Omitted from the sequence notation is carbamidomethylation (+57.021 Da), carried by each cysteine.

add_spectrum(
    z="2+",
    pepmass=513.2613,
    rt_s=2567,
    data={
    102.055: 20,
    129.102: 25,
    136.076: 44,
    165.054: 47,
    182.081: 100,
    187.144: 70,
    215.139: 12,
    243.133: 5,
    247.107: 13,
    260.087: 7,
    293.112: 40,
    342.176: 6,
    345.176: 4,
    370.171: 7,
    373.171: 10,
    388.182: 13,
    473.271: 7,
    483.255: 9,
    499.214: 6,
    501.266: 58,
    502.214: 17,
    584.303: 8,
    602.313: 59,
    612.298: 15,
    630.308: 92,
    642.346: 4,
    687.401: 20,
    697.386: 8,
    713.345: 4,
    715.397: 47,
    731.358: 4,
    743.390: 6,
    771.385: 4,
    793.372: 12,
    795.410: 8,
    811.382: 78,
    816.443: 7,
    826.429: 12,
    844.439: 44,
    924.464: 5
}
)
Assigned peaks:
  182.08 y1
  811.38 y7
  924.46 y8
  215.14 b2
  602.31 b6
  715.40 b7
  844.44 b8
  293.11 y2-H2O
  793.37 y7-H2O
  584.30 b6-H2O
  697.39 b7-H2O
  826.43 b8-H2O
  187.14 a2
  687.40 a7
  816.44 a8
  243.13 int(LE)
  260.09 int(SGD)
  373.17 int(SGDL)
  388.18 int(KSGD)
  102.06 imm. E
  136.08 imm. Y
Peptide matches:
- TIKSGDLEY (99%)
PTMs: none
Molecular formula: C45H72N10O17
Theoretical neutral mass: 1024.5077 Da
Mass error: +0.3 ppm
Explained intensity: 65%
Bond coverage: 5 of 8
Protein match: C1GALT1-specific chaperone 1 (C1GALT1C1, Q96EU7)
Residues: 172-180
Stretches of unproven order: K3-D6

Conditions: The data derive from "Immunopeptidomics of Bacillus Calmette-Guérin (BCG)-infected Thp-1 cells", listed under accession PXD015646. Recorded for this sample: organism: Homo sapiens infected with Mycobacterium bovis BCG; strain: THP-1; material: macrophage-like cells (PMA-differentiated); treatment: infection with BCG-GFP; extract: HLA class I-bound peptides (W6/32 immunoprecipitation); fraction: pooled even HPLC fractions. The samples were not digested with a protease. Acquisition was done on Orbitrap Fusion Lumos.